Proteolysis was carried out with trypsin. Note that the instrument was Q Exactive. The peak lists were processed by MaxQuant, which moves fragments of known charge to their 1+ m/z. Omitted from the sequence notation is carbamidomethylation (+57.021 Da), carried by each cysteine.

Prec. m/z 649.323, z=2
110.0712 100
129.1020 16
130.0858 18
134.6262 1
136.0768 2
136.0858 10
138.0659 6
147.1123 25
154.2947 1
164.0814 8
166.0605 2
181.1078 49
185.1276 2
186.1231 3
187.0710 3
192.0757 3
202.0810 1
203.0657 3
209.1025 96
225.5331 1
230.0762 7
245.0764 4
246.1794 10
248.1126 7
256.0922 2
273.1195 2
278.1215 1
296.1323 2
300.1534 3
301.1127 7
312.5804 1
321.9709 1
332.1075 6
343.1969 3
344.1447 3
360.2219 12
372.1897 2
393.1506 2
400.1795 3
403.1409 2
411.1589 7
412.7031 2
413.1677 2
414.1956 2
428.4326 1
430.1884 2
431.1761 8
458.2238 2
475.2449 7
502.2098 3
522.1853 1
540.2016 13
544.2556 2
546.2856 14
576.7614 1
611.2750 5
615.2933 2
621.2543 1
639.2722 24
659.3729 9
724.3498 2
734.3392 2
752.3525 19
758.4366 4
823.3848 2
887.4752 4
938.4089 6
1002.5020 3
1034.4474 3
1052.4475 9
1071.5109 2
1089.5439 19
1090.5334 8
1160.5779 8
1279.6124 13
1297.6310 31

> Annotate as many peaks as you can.
147.1123 is y1 +K | 246.1794 is y2 +V | 360.2219 is y3 +N | 475.2449 is y4 +D | 546.2856 is y5 +A | 659.3729 is y6 +I | 758.4366 is y7 +V | 887.4752 is y8 +E | 1002.5020 is y9 +D | 1089.5439 is y10 +S | 1160.5779 is y11 +A | 209.1025 is b2 +HA | 296.1323 is b3 +S | 411.1589 is b4 +D | 540.2016 is b5 +E | 639.2722 is b6 +V | 752.3525 is b7 +I | 823.3848 is b8 +A | 938.4089 is b9 +D | 1052.4475 is b10 +N | 129.1020 is y1-H2O | 130.0858 is y1-NH3 | 343.1969 is y3-NH3 | 458.2238 is y4-NH3 | 1071.5109 is y10-H2O | 278.1215 is b3-H2O | 393.1506 is b4-H2O | 522.1853 is b5-H2O | 621.2543 is b6-H2O | 734.3392 is b7-H2O | 1034.4474 is b10-H2O | 181.1078 is a2 | 611.2750 is a6 | 1297.6310 is p | 185.1276 is int IA | 187.0710 is int AD | 202.0810 is int DN-CO | 203.0657 is int SD | 230.0762 is int DN | 245.0764 is int DE | 300.1534 is int IAD | 301.1127 is int ADN | 332.1075 is int SDE | 344.1447 is int DEV | 400.1795 is int ADNV | 403.1409 is int ASDE | 414.1956 is int IADN | 431.1761 is int SDEV | 110.0712 is imm H

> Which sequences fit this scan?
{"HASDEVIADNVK": "99%"}

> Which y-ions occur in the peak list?
y1, y2, y3, y4, y5, y6, y7, y8, y9, y10 and y11.

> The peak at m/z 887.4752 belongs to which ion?
It is y8 at m/z 887.4752: the last 8 residues (EVIADNVK), charge 1+.